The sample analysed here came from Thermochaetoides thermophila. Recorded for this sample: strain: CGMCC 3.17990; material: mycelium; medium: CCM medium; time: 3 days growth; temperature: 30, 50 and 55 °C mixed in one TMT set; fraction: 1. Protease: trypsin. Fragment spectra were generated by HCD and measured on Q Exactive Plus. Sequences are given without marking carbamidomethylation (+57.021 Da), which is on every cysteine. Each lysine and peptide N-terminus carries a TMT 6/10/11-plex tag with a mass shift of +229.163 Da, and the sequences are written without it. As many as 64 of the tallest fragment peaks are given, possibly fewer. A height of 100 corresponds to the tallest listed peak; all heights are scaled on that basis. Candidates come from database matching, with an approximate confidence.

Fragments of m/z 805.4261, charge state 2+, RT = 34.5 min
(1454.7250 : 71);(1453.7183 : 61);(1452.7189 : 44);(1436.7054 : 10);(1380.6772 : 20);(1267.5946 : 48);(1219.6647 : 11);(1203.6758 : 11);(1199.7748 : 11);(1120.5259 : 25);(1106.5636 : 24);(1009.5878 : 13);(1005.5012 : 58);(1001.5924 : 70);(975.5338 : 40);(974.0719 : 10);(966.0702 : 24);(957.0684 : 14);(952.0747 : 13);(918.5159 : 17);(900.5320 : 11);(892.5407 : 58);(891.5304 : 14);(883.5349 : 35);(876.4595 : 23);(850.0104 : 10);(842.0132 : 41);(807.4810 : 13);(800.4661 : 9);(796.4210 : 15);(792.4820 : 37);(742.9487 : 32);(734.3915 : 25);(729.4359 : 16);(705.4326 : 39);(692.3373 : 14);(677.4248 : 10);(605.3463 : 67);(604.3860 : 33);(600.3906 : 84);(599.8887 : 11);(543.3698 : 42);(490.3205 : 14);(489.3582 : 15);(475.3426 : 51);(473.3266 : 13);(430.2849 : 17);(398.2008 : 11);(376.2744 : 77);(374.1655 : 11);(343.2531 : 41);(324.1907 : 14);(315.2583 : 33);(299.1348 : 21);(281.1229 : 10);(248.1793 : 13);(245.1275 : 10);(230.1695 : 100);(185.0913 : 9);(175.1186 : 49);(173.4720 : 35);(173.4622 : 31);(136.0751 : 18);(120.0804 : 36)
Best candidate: LFDEAIGMLSER 99%
Calculated mass: 1608.8384 Da
Precursor mass error: -0.5 ppm
Share of listed intensity explained: 35%
Bond coverage: 9 of 11
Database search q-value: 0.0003
Protein: DUF676 domain-containing protein (CTHT_0042740, G0SAL8)
Taxon: Chaetomium thermophilum
Precursor neutral mass: 1608.838 Da
Identified fragments: 120.0804 is imm F; 175.1186 is y1; 230.1695 is tag ion; 315.2583 is a1; 343.2531 is b1; 374.1655 is y3-NH3; 490.3205 is b2; 605.3463 is b3; 692.3373 is y6; 734.3915 is b4; 796.4210 is p-H2O++; 876.4595 is y8; 918.5159 is b6; 975.5338 is b7; 1005.5012 is y9; 1106.5636 is b8; 1120.5259 is y10; 1219.6647 is b9; 1267.5946 is y11